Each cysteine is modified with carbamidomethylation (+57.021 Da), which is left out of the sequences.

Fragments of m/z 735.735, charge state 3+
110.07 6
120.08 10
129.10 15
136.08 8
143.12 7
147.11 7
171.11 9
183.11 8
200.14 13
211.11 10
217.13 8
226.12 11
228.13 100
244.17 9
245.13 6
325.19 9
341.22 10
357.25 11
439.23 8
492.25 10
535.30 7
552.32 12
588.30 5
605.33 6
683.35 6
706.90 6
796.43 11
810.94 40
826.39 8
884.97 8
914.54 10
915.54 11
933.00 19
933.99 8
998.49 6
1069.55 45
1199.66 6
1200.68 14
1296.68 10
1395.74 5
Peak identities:
- y1 +K, 147.11
- y2 +P, 244.17
- y9, 1069.55
- y11 +NI, 1296.68
- y12 +V, 1395.74
- y14^2 +PQ, 810.94
- y16^2 +PF, 933.00
- b2 +LN, 228.13
- b3 +I, 341.22
- y1-H2O, 129.10
- b2-NH3, 211.11
- a2, 200.14
- int. PF-CO, 217.13
- int. PQ, 226.12
- int. PF, 245.13
- int. NIP, 325.19
- int. PQVN, 439.23
- int. PQVNI, 552.32
- int. PFPQVN, 683.35
- F immonium, 120.08
Shortlist:
- LNIPFPQVNIPDQDIEKPK [0.90]
Modified residues: none | Molecular formula: C101H161N25O30 | Calculated mass: 2204.1841 Da | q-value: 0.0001 | Observed mass: 2204.183 Da | Residues the ladder does not order: L1-N2, P4-F5, P6-Q7, N9-I10, P11-K17

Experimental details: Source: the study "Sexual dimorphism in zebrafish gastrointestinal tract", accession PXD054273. This one is from Danio rerio. GI tract homogenized in 1% SDS with sonication; proteins run ~2 cm into 12% SDS-PAGE, in-gel reduction, alkylation and trypsin digestion; peptides extracted with formic acid/acetonitrile; label-free LC-MS/MS on Q Exactive HF. Proteins were cut into peptides with trypsin. The spectra come from Q Exactive HF, and fragmentation was by HCD.